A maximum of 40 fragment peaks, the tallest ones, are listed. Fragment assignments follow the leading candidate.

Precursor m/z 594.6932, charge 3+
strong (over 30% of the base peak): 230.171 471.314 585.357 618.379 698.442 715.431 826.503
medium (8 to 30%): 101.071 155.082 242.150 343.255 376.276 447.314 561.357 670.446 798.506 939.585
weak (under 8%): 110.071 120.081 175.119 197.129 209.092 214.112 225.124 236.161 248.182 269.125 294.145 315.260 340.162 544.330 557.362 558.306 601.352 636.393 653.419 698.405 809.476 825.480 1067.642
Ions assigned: y1 +K[TMT6plex] = 376.276, y2 +A = 447.314, y3 +N = 561.357, y4 +G = 618.379, y5 +P = 715.431, b1 +[TMT6plex]-L = 343.255, b2 +Q = 471.314, b3 +N = 585.357, b4 +L = 698.442, b5 +Q = 826.503, b6 +L = 939.585, b7 +Q = 1067.642, y3-NH3 = 544.330, y4-NH3 = 601.352, y5-NH3 = 698.405, b5-NH3 = 809.476, a1 = 315.260, a3 = 557.362, a4 = 670.446, a5 = 798.506, int(PG) = 155.082, int(LQ) = 242.150, int(PGN) = 269.125, int(PGNA) = 340.162, imm. Q = 101.071, intact tag = 230.171
Peptide call: [TMT6plex]-LQNLQLQPGNAK[TMT6plex]
Conf.: firm
Mods: a TMT 6/10/11-plex tag on the N-terminus and a TMT 6/10/11-plex tag on K12 | Molecular formula: C73[13C]8H138N20[15N]2O22 | Monoisotopic mass: 1781.0565 Da | Explained intensity: 91% | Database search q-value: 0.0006 | Protein match: Sterol carrier protein 2 (SCP2, P22307) | Residues: 535-546 | Measured neutral mass: 1781.058 Da

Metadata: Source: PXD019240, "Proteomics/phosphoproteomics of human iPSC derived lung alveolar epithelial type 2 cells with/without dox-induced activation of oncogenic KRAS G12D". Organism: Homo sapiens. Proteins were proteolysed with trypsin. For these measurements the instrument was Q Exactive HF-X. The software merged each recognised isotope cluster into one peak at charge 1.